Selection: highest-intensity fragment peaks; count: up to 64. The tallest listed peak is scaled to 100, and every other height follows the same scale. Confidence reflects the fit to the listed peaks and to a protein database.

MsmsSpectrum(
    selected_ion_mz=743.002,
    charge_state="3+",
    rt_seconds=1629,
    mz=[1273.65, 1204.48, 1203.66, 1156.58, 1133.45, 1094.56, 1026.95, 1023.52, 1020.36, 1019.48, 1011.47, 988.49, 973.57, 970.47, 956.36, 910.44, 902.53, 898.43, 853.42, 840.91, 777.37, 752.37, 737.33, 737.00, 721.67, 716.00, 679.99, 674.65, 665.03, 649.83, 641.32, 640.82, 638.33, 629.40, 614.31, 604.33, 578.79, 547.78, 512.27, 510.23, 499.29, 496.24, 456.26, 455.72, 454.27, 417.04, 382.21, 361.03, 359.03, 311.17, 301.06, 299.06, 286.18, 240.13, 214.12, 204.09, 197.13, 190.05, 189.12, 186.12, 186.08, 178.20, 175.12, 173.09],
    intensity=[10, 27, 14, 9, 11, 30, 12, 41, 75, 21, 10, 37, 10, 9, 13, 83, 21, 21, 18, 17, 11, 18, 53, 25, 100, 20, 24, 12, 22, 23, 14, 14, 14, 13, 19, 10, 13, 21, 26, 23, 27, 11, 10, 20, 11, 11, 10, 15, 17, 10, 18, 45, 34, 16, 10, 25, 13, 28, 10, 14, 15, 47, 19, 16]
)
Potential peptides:
1. [+42.0106]-M[+15.9949]NQDKDDDIALGTNKYGDR (prob. 0.99)
Modifications: acetylation on the N-terminus and oxidation on M1
Elemental formula: C90H143N27O37S
Explained intensity: 53%
Backbone bonds with an ion: 12 of 18
Precursor neutral mass: 2225.984 Da
Residues whose order the peaks leave open: N2-Q3, K5-D8, Y16-D18
Ion assignments: {"y1": 175.12, "y4": 510.23, "y5": 638.33, "y6": 752.37, "y7": 853.42, "y8": 910.44, "y8++": 455.72, "y9": 1023.52, "y9++": 512.27, "y10": 1094.56, "y10++": 547.78, "y11++": 604.33, "y15++": 840.91, "y16++": 898.43, "y18++": 1019.48, "y18+++": 679.99, "b1": 190.05, "b8": 1020.36, "b9": 1133.45, "b10": 1204.48, "b18++": 1026.95, "b8-CH4SO": 956.36, "precursor-CH4SO+++": 721.67, "precursor-H2O+++": 737.00, "precursor-NH3+++": 737.33}

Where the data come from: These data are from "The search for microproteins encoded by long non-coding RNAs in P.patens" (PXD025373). organism=Physcomitrium patens. Sample details: material: gametophore; extract: endogenous peptides. Protease treatment was omitted before the peptides were measured. MS instrument: Q Exactive HF | fragmentation: HCD.